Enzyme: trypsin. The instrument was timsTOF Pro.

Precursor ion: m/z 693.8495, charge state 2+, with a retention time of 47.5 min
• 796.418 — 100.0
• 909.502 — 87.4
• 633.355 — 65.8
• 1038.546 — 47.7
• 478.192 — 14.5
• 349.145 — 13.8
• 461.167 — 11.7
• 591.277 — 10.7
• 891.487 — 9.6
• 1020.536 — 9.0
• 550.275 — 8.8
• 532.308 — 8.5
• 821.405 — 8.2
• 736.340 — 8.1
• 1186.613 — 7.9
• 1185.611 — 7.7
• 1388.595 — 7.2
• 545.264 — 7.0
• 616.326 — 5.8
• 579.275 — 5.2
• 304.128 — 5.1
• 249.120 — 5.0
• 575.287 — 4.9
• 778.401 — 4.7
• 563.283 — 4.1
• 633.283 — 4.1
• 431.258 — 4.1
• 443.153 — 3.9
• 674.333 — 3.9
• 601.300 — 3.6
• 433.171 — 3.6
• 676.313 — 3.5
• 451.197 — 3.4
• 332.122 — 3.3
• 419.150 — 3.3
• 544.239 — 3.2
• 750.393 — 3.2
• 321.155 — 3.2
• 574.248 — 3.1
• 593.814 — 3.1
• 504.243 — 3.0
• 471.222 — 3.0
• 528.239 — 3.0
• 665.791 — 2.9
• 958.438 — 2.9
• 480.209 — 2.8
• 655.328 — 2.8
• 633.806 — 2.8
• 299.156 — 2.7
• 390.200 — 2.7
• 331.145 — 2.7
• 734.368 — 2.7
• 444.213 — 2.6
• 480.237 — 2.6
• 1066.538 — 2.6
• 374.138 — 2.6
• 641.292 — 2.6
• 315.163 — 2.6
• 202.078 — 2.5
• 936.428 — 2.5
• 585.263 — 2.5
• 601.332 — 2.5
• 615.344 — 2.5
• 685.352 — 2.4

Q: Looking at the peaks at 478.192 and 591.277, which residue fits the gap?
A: A difference of 113.085 is observed; it matches leucine or isoleucine (L/I), residue mass 113.084.

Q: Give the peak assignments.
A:
  431.258 y4
  532.308 y5 +T
  633.355 y6 +T
  796.418 y7 +Y
  909.502 y8 +L
  1038.546 y9 +E
  1185.611 y10 +F
  478.192 b4
  591.277 b5 +L
  615.344 y6-H2O
  616.326 y6-NH3
  778.401 y7-H2O
  390.200 y7-NH3++
  891.487 y8-H2O
  1020.536 y9-H2O
  332.122 b3-NH3
  461.167 b4-NH3
  574.248 b5-NH3
  321.155 a3
  563.283 a5
  315.163 int(TNV)
  480.209 int(YTTN)
  504.243 int(NFEL)
  1186.613 y10 M+1

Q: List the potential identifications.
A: SNFELYTTNVAK, probability 99%